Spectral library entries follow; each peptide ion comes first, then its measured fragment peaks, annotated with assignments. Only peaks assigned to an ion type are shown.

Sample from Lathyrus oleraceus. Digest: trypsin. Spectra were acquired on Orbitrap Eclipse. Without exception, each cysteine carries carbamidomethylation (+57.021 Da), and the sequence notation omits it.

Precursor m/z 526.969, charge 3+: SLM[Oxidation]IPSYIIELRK
(129.102, 5) (y1-H2O)
(136.076, 20) (imm. Y)
(147.113, 4) (y1)
(157.097, 4) (int(PS-CO))
(173.129, 94) (a2)
(185.092, 6) (int(PS))
(201.123, 13) (b2)
(233.132, 61) (int(LM[Oxidation]-CO))
(261.127, 13) (int(LM[Oxidation]))
(329.717, 5) (y5^2+)
(330.147, 8) (b3-H2O)
(348.158, 26) (b3)
(416.299, 14) (y3)
(433.246, 7) (a4)
(461.242, 12) (b4)
(467.791, 4) (y7^2+)
(505.638, 6) (prec-CH4SO^3+)
(511.307, 5) (y8^2+)
(545.342, 28) (y4)
(559.833, 100) (y9^2+)
(616.375, 21) (y10^2+)
(657.893, 8) (y11-CH4SO^2+)
(658.425, 49) (y5)
(689.893, 16) (y11^2+)
(744.393, 5) (b7-CH4SO)
(771.509, 21) (y6)
(808.392, 5) (b7)
(934.572, 17) (y7)
(1021.603, 22) (y8)
(1118.656, 89) (y9)
Confidence: 0.99

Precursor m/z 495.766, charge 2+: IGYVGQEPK
(84.044, 6) (imm. E-H2O)
(84.081, 8) (imm. K-NH3)
(86.096, 85) (imm. L/I)
(101.071, 6) (imm. Q)
(129.102, 14) (y1-H2O)
(136.075, 100) (imm. Y)
(143.118, 7) (a2)
(147.113, 7) (y1)
(171.113, 15) (b2)
(186.087, 4) (int(GQ))
(226.155, 8) (y2-H2O)
(244.166, 49) (y2)
(285.155, 6) (int(VGQ))
(315.130, 6) (int(GQE))
(334.176, 21) (b3)
(355.198, 17) (y3-H2O)
(373.209, 6) (y3)
(414.196, 6) (int(VGQE))
(501.261, 5) (y4)
(558.288, 82) (y5)
(657.356, 52) (y6)
(820.418, 25) (y7)
(877.438, 74) (y8)
Confidence: 0.99

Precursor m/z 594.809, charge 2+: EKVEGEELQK
(129.102, 82) (y1-H2O)
(130.086, 10) (y1-NH3)
(147.113, 14) (y1)
(240.134, 92) (b2-H2O)
(257.161, 9) (y2-H2O)
(258.145, 28) (b2)
(275.171, 15) (y2)
(316.114, 8) (int(EGE))
(339.203, 24) (b3-H2O)
(357.213, 31) (b3)
(388.256, 15) (y3)
(429.198, 5) (int(GEEL))
(468.246, 10) (b4-H2O)
(486.256, 5) (b4)
(517.298, 12) (y4)
(530.288, 20) (y9^2+)
(585.804, 57) (prec-H2O^2+)
(646.342, 6) (y5)
(703.363, 61) (y6)
(783.351, 6) (b7-H2O)
(801.363, 5) (b7)
(814.394, 16) (y7-H2O)
(832.405, 83) (y7)
(896.435, 7) (b8-H2O)
(913.462, 5) (y8-H2O)
(914.447, 8) (b8)
(931.472, 100) (y8)
Confidence: 0.99

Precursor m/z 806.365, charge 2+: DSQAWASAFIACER
(101.070, 11) (imm. Q)
(120.080, 6) (imm. F)
(159.091, 6) (imm. W)
(175.118, 11) (y1)
(185.055, 4) (b2-H2O)
(216.097, 4) (int(SQ))
(258.123, 6) (int(AW))
(287.134, 4) (y2-NH3)
(313.114, 15) (b3-H2O)
(331.124, 15) (b3)
(384.152, 5) (b4-H2O)
(402.162, 32) (b4)
(464.192, 9) (y3)
(535.230, 21) (y4)
(560.245, 4) (a5)
(588.243, 8) (b5)
(648.314, 15) (y5)
(659.280, 8) (b6)
(795.383, 33) (y6)
(866.419, 24) (y7)
(953.451, 75) (y8)
(1024.487, 100) (y9)
(1210.567, 66) (y10)
(1281.605, 29) (y11)
Confidence: 0.99